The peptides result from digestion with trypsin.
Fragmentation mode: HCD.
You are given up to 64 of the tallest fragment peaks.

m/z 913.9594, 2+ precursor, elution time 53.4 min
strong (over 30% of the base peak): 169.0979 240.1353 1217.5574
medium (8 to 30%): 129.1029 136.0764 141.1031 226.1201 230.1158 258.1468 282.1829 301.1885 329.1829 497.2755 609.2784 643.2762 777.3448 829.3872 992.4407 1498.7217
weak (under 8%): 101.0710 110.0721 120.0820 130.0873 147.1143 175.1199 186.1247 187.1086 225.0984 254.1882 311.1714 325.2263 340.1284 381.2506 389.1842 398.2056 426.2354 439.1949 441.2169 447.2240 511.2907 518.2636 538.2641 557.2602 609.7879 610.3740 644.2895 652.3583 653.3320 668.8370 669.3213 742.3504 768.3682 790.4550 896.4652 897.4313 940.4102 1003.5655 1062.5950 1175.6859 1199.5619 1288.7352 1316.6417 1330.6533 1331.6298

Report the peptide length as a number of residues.
17 residues.

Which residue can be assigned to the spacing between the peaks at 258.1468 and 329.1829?
The residue matching the gap of 71.0361 is alanine (A), residue mass 71.0371.

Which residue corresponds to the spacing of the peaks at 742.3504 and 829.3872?
Difference 87.0368, in line with serine (S) (residue mass 87.0320).

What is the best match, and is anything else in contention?
VSAAPAIPQYSVSDYMK
Probability: 99%

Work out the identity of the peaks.
1217.5574  y_10
169.0979  b_2-H2O
240.1353  b_3-H2O
282.1829  internal-PAI
1498.7217  y_13
258.1468  b_3
992.4407  y_8
643.2762  y_5
129.1029  y_1-H2O
609.2784  y_10 2+
329.1829  b_4
226.1201  internal-PQ
136.0764  immonium Y
301.1885  a_4
230.1158  internal-SAA
497.2755  b_6
829.3872  y_7
147.1143  y_1
187.1086  b_2
1199.5619  y_10-H2O
389.1842  internal-PQY
742.3504  y_6
1330.6533  y_11
441.2169  y_3
311.1714  b_4-H2O
426.2354  b_5
130.0873  y_1-NH3
101.0710  immonium Q

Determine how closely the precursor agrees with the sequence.
The theoretical value, m/z 913.9533, yields a relative error of +6.7 ppm.